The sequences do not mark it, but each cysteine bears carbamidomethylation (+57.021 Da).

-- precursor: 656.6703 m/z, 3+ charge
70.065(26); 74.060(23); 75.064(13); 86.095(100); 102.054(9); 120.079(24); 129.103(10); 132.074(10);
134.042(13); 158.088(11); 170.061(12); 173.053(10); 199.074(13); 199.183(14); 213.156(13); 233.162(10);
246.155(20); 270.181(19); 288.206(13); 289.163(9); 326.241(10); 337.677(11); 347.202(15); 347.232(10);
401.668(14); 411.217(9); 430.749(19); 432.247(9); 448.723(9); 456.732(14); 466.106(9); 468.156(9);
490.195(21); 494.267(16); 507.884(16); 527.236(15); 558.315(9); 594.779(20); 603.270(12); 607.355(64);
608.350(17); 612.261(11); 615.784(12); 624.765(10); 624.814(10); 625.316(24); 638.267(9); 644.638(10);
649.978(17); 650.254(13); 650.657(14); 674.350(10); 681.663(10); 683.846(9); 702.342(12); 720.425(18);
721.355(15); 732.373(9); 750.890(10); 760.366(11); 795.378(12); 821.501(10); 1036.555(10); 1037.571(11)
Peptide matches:
#1 ISECLVGDDTGTILFTAR 90%
Modified residues: only the fixed ones; Molecular formula: C84H138N22O30S; Theoretical neutral mass: 1966.9670 Da; Backbone bonds with an ion: 9 of 17; Protein match: Single-stranded DNA binding protein Ssb-like OB fold domain-containing protein (L484_001332, W9RPM9); Location: 69-86; Neutral mass: 1966.989 Da
Peaks accounted for: L/I immonium at 86.095; y5+ at 607.355; F immonium at 120.079; y12-NH3++ at 625.316; T immonium at 74.060; b4+ at 490.195; y2+ at 246.155; internal LVG at 270.181; y8-H2O++ at 430.749; y6+ at 720.425; y4+ at 494.267; y3+ at 347.202; precursor-H2O+++ at 650.657; b6+ at 702.342; b5+ at 603.270; y7+ at 821.501; y13-H2O++ at 674.350; y12-H2O++ at 624.814; E immonium at 102.054

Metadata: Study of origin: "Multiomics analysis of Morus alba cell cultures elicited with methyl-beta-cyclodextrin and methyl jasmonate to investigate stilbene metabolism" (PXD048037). Sample origin: Morus alba. The sample: material: suspension culture cells; extract: total protein, phenol extraction, tryptic digest. Peptides were generated by digestion with trypsin. Peptides were fragmented with CID and the spectra were recorded on 6550 iFunnel Q-TOF LC/MS.